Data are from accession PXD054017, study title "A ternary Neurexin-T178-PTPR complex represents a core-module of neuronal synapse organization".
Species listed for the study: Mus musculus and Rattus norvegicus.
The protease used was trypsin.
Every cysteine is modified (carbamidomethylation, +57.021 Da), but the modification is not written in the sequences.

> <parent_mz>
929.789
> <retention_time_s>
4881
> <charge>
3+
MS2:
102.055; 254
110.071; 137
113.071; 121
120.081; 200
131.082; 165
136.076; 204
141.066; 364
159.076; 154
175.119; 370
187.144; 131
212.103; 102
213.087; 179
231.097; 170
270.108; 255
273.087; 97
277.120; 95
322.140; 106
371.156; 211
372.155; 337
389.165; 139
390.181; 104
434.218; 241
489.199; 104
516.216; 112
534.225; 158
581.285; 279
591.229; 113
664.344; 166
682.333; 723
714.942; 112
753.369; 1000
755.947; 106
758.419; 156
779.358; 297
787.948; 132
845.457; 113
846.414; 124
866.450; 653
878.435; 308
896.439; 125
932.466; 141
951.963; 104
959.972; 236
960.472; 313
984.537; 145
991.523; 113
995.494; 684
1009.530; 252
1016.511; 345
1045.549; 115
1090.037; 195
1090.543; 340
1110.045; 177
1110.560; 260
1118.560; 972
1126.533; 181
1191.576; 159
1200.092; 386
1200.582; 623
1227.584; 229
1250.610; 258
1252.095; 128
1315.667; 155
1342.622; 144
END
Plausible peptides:
* GTETYGFIQVTLLDTMELATFCVR plus a sodium ion in place of a proton (+21.982 Da), site not determined (confidence 90%)
Precursor neutral mass: 2786.345 Da
Peak assignments:
  102.055 imm(E)
  120.081 imm(F)
  131.082 a2
  136.076 imm(Y)
  141.066 b2-H2O
  159.076 b2
  175.119 y1
  213.087 internal TE-H2O
  231.097 internal TE
  270.108 b3-H2O
  322.140 internal TYG
  371.156 b4-H2O
  389.165 b4
  434.218 y3
  534.225 b5-H2O
  581.285 y4
  682.333 y5
  753.369 y6
  846.414 y14++
  866.450 y7
  959.972 y16++
  960.472 y16++ isotope
  995.494 y8
  1016.511 y17++
  1090.037 y18++
  1090.543 y18++ isotope
  1110.045 y19-NH3++
  1118.560 y19++
  1126.533 y9
  1191.576 y20-NH3++
  1200.092 y20++
  1227.584 y10
  1250.610 y21++